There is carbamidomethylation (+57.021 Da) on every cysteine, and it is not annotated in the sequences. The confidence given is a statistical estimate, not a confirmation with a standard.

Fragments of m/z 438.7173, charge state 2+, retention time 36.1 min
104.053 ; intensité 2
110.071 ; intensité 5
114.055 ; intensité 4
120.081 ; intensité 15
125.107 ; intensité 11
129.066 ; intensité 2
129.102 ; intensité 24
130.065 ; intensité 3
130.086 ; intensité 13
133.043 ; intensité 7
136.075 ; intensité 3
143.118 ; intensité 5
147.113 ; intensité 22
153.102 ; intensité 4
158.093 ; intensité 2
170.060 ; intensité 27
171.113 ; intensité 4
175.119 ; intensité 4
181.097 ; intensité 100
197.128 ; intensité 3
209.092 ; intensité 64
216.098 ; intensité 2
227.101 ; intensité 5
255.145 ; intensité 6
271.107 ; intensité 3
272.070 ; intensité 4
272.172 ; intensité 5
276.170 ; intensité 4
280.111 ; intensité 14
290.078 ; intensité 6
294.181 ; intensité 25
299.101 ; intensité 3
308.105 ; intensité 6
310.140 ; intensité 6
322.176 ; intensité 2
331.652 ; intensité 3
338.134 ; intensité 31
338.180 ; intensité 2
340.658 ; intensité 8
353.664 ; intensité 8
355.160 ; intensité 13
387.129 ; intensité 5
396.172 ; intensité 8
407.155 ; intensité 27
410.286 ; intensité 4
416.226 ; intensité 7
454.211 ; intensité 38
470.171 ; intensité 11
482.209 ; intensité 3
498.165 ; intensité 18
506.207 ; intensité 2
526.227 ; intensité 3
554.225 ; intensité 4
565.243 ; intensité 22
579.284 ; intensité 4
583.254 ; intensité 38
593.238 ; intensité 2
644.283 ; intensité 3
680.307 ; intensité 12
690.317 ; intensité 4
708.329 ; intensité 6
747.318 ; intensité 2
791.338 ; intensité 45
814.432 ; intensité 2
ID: IT[Dehydrated]PECFK
Match confidence: highly likely, 85%
Mass error: -1.2 ppm
Share of listed intensity explained: 33%
Cleavages seen: 5 of 6
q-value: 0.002
Neutral mass: 875.420 Da
Stretches of unproven order: I1-T2
Peak identities:
147.113 y1
454.211 y3
680.307 y5
340.658 y5 2+
197.128 b2
294.181 b3
583.254 b5
129.102 y1-H2O
130.086 y1-NH3
331.652 y5-H2O 2+
276.170 b3-H2O
565.243 b5-H2O
310.140 internal T[Dehydrated]PE
470.171 internal T[Dehydrated]PEC
120.081 immonium F
133.043 immonium C(cam)

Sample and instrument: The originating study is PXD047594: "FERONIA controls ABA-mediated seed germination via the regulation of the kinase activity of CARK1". Sample source (organism): Arabidopsis thaliana. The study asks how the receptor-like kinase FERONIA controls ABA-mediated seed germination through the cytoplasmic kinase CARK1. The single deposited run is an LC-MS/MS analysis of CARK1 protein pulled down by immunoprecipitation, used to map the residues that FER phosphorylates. Conditions of this sample: material: immunoprecipitated protein; extract: immunoprecipitation, tryptic digest. Protease: trypsin. Peptides were fragmented with HCD and the spectra were recorded on Q Exactive HF.